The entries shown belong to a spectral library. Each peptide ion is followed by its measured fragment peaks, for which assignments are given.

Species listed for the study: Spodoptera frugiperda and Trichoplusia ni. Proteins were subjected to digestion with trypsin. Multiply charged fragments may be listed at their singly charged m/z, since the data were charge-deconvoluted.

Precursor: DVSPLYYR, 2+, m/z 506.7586
120.0807 40
127.0871 10
129.1024 15
136.0761 71 imm. Y
141.1021 61
142.0862 13
147.1127 17
149.0450 23
157.0975 41 internal SP-CO
159.0919 46
169.0972 12
175.1199 84 y1
183.1132 16
183.1491 56 internal PL-CO
185.0919 38 internal SP
187.1079 653 a2
187.1273 22
195.0880 13
197.1280 12
200.1403 21
211.1093 18
211.1441 41 internal PL
215.1027 256 b2
215.1397 44
224.1169 12
225.1242 10
228.1346 155
234.1223 12
239.1144 11
275.1244 61
283.0496 19
288.2036 82
296.1967 40
299.0617 36
300.0623 43
301.0599 119
302.1353 45 b3
324.1472 58
338.1818 49 y2
341.2188 45
346.9747 20
362.0233 15
372.9118 11
390.7050 15 y6-H2O++
399.7124 56 y6++
401.9859 14
402.9815 17
417.0383 15
418.0339 102
437.2337 13
445.2408 119
477.0857 11
484.2202 17 y3-NH3
501.2460 244 y3
524.2977 15
531.2890 21
531.7601 14
532.2759 34
542.2607 15
554.2529 12
555.2501 21
559.2837 79
609.2916 18
614.3311 261 y4
668.1317 12
672.3687 115
694.3463 133
696.3292 18
711.3834 999 y5
768.3961 19
769.3852 51
781.3864 16 y6-NH3
785.4515 62
798.4151 790 y6
841.4246 62
899.4790 47
900.5151 16
907.4532 17
924.4295 12
925.4551 18
942.4682 130
1080.5365 35
Confidence: 99%

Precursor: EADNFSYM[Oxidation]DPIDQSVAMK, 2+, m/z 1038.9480
120.0812 40 imm. F
123.4332 28
125.1023 26
130.0861 49 y1-NH3
136.0762 36 imm. Y
147.1129 125 y1
178.2352 220
183.0766 58 b2-H2O
230.0772 161 internal DN
230.9400 34
235.7713 39
262.1196 45 internal NF
278.1537 154 y2
280.8995 45
298.1030 78 b3-H2O
314.1079 37
316.1151 46 b3
317.0687 39
326.1710 53 internal DPI
349.1930 275 y3
367.1242 84
377.1525 43
385.1364 67
412.1476 161 b4-H2O
426.1305 54 internal YM[Oxidation]D
430.1578 61 b4
448.2592 66 y4
454.2309 67 internal PIDQ
514.1937 50
532.2070 57
535.2912 151 y5
559.2133 272 b5-H2O
611.2140 54
629.2236 142
646.3362 81
663.3494 179 y6
778.3773 283 y7
826.3711 54
988.5167 999 y9
1103.5454 376 y10
1186.5947 125
1187.5729 65
1235.5526 58
1250.5792 136 y11
1333.4468 47
1335.6211 74
1336.6107 84
1349.6417 62 y12-CH4SO
1413.6261 58
1414.6438 156
1424.1416 44
1436.6750 183 y13-CH4SO
1500.6814 223 y13
1501.6608 145
1989.8337 70
Confidence: 99%

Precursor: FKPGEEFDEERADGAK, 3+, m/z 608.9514
120.0809 24 imm. F
129.1025 344 y1-H2O
130.0857 14 y1-NH3
136.0761 38
147.1133 28 y1
155.0809 19 internal PG
157.1331 19
173.0916 21
185.1293 24
190.1185 19
231.1484 23
272.1602 65
275.1711 57 y3
276.1717 65 b2
284.1245 39 internal PGE
294.1816 27
320.1601 72
337.1870 134
413.1670 36 internal PGEE
419.2284 42
436.2562 31
517.8956 16
560.2521 15 y10-H2O++
565.3363 90
569.2665 13 y10++
591.3091 15
594.3021 31
638.2646 14
675.2613 29 internal PGEEFD
698.3070 14 y12++
702.7902 14
707.3809 18
746.3796 18 y7
762.3557 17
808.4310 57
819.3741 42
875.4214 44 y8
934.4011 54
990.4418 42 y9
991.4603 11
1033.4508 24
1052.5039 51
1137.5205 75 y10
1178.4814 12
1266.5629 54 y11
1275.5059 77
1376.5909 24
1404.5699 17
1421.5919 20
1452.6298 134 y13
1452.6420 30
1531.6594 98 y14-H2O
1549.6775 999 y14
Confidence: 99%

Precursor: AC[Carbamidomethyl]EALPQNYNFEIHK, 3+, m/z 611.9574
129.1024 32 y1-H2O
130.0508 16
136.0759 236 imm. Y
141.0658 19
147.1130 32 y1
149.0443 25
149.7672 23
167.0555 37
170.8567 19
173.0922 31
178.2350 94
181.6698 16
183.0766 28
183.1492 27
198.1229 25
199.1805 37
201.0870 127
204.0801 111 a2
211.1441 30
215.0485 131
221.0841 29
226.1182 125
232.0754 226 b2
235.1452 186
239.0951 144
240.7385 21
241.0930 46
263.1389 47
266.1606 46 y2-H2O
284.1727 139 y2
285.0096 46
290.0798 27
299.0597 324
314.1695 31 internal EAL
340.1619 85 internal PQN
355.0693 999
357.0681 829
361.1179 191 b3
390.4774 28
409.2391 32
415.0357 60
417.0345 40
420.9926 48
432.1560 136 b4
446.2112 26
460.4133 23
461.2017 27
474.2025 40 internal C[Carbamidomethyl]EAL
475.2236 28
491.0524 42
503.2277 30 internal PQNY
526.3018 25 y4
545.2440 90 b5
627.7937 26
630.3562 524
636.8091 139 y10-NH3++
673.3696 49 y5
674.2128 26
676.7940 28
700.3023 27
701.8616 30 y11++
704.2890 28
740.3242 30
754.3872 26
769.3951 25 y6-H2O
787.4243 150
788.4109 43
817.4665 107
830.4616 80
831.4808 35
930.5256 25
950.4789 163 y7
959.5129 310
1046.4956 31
1047.4847 35 y8-NH3
1064.5175 342 y8
1175.5597 34 y9-NH3
1192.5742 44 y9
1204.5208 29
1235.6991 28
1289.6289 925 y10
Confidence: 99%

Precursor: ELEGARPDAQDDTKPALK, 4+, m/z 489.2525
129.0661 35 internal GA
129.1027 240 y1-H2O
130.0865 101 y1-NH3
141.0660 36
141.1021 17 internal PA-CO
147.1131 145 y1
149.0449 16
167.0554 11
169.0969 64 internal PA
175.1189 11
178.2107 49
197.1287 549
198.6040 21
213.0870 21 internal PD
215.1392 237 a2
225.1238 125 b2-H2O
230.1500 35 internal TK
243.1347 41 b2
260.1972 196 y2
282.1829 69 internal PAL
285.1684 22 internal GAR
306.8379 11
326.1724 18
331.2361 17 y3
348.6783 20
354.1675 15 b3-H2O
365.2573 16
368.2003 12 b7-H2O++
386.7341 39 y7++
396.1982 135
400.9848 237
406.1885 15
410.2783 49 y4-H2O
414.2143 11 internal EGAR
418.9951 304
428.2881 361 y4
433.5577 20 y12+++
444.2511 54 y8++
471.2959 17
497.2448 64
499.2710 18 y9-H2O++
499.7677 46 y9-NH3++
500.2610 15
510.1900 16
522.6102 18
543.7910 22 y10++
550.2713 11
556.3868 42 y5
559.2885 14
568.2823 103
585.3184 38
595.8162 18
608.2811 161
626.2906 21
639.3176 15 b6-NH3
657.4291 240 y6
679.3235 60
696.3383 67
697.3324 70
710.8580 13
718.8646 13 y13-H2O++
727.8887 12 y13++
760.3892 14
772.4648 78 y7
775.3832 13
783.8964 13
791.9259 34 y15++
792.4189 39
807.3754 16
811.3785 15
825.3889 18
856.4501 11 y16++
887.4867 244 y8
926.4052 78
940.4306 31
959.4590 32
1027.4535 48
1037.4460 39
1044.4874 35
1055.4553 70
1138.5040 16
1152.5752 15
1155.5372 42
1156.5095 39
1173.4955 11
1298.6744 99 y12
1454.7727 28 y13
1525.8142 62 y14
1566.8042 31
1582.8215 648 y15
1676.8346 117
1693.8516 430 y16-H2O
1711.8647 344 y16
1953.2194 999
Confidence: 99%